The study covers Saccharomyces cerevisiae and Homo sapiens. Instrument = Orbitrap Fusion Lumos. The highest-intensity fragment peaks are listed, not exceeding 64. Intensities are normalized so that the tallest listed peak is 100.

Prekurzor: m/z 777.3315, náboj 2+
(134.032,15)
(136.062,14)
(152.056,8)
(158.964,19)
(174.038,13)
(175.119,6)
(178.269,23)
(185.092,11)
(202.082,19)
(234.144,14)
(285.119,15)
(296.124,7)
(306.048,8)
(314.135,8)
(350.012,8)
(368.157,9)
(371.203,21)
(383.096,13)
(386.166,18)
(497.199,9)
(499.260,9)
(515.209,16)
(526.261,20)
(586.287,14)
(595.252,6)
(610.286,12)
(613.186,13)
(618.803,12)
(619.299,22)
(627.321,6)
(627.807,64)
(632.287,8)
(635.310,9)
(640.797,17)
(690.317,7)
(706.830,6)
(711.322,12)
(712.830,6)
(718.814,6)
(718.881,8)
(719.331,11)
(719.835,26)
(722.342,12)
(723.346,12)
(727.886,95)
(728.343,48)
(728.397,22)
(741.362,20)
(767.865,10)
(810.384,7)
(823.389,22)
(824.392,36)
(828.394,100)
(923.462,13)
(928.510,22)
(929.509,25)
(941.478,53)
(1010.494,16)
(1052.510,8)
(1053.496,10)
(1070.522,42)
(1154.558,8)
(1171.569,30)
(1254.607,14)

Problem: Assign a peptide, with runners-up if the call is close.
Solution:
1. SNT(+79.97)TEISNQQHSK - probable

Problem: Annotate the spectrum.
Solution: {"b2": 202.082, "y2": 234.144, "b3-H3PO4": 285.119, "y3": 371.203, "b3": 383.096, "b4-H3PO4": 386.166, "y4": 499.260, "b5-H3PO4": 515.209, "y10++": 586.287, "b5": 613.186, "y5": 627.321, "y11-H3PO4++": 627.807, "y6-H2O": 723.346, "p-H3PO4++": 728.343, "y6": 741.362, "y7-H2O": 810.384, "y7": 828.394, "y8-H2O": 923.462, "y8": 941.478, "y9-H2O": 1052.510, "y9-NH3": 1053.496, "y9": 1070.522, "y10": 1171.569, "y11-H3PO4": 1254.607}

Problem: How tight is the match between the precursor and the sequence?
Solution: -2.2 ppm, based on a calculated m/z of 777.3332.

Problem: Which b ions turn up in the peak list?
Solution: b2, b3 and b5.

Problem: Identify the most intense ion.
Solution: The ion y7 gives the peak at m/z 828.394; it corresponds to the last 7 residues (SNQQHSK), charge 1+.